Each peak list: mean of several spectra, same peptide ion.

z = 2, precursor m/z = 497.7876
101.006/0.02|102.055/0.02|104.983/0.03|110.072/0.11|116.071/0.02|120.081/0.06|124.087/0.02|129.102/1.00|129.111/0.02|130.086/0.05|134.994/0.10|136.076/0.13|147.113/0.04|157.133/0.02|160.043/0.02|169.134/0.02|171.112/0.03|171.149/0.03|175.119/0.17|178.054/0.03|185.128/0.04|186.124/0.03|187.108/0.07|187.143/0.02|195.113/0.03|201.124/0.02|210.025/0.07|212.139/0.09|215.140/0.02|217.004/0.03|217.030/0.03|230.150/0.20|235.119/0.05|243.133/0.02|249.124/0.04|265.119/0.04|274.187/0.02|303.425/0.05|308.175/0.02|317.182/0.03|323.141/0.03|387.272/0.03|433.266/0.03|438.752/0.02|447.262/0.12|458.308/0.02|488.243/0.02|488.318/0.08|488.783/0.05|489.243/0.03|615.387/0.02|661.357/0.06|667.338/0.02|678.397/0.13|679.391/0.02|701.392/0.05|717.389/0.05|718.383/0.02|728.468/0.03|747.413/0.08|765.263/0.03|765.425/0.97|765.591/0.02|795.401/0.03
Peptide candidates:
1. TKSW[+3.9949]TLVR (confidence 99%)
Formula: C44H75N13O13
Theoretical neutral mass: 993.5607 Da
Backbone bonds with an ion: 7 of 7
From protein: Small ribosomal subunit protein uS17 (rpsQ, P0AG63)
Species: Escherichia coli
Residues the ladder does not order: none
Annotation:
- y6, 765.43
- b2, 230.15
- y1, 175.12
- y5, 678.40
- y7++, 447.26
- b2-H2O, 212.14
- y4, 488.32
- y6-H2O, 747.41
- precursor-H2O++, 488.78
- y3, 387.27
- b3, 317.18
- b4-H2O, 489.24
- y2, 274.19
- y5 iso1, 679.39
- y7-NH3++, 438.75
- imm R, 129.11
- TL internal, 215.14
- TL-CO internal, 187.14

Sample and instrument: Species: Escherichia coli. Ion dissociation was performed by HCD.